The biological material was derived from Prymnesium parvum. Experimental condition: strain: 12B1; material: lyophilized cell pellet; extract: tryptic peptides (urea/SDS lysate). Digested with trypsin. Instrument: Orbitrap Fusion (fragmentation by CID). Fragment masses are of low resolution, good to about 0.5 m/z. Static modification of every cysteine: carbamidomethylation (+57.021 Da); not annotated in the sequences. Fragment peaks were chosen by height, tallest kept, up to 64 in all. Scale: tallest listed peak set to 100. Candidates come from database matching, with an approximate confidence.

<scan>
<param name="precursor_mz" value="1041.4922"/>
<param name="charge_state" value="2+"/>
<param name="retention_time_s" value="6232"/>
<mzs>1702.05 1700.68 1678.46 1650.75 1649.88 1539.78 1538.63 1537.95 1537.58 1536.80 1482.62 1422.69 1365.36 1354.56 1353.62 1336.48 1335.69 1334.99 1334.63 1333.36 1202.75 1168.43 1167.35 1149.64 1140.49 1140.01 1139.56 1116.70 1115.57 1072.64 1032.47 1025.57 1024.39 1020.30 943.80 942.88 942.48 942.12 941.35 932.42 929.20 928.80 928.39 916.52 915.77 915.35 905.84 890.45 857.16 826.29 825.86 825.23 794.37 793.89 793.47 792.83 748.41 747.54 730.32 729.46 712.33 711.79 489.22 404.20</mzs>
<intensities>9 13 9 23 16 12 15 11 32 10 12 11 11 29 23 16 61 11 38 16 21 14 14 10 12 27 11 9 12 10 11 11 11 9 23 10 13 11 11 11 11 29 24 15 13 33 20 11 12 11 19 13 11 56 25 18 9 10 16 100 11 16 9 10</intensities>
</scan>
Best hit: IIFN[Deamidated]GNGYSAEWPVEAASR (70%) or IIFNGN[Deamidated]GYSAEWPVEAASR (25%)
Protein's organism: Prymnesium parvum | Precursor neutral mass: 2080.970 Da
Fragment matches, assuming the first: 404.20 y4; 489.22 b4; 712.33 y7-NH3 or y13(2+); 729.46 y7; 730.32 y7 isotope; 915.35 y8; 928.39 y17(2+); 1032.47 precursor-H2O(2+); 1115.57 y10; 1116.70 y10 isotope; 1149.64 b11-H2O; 1202.75 y11; 1335.69 b12-H2O; 1353.62 b12; 1422.69 y13; 1536.80 y14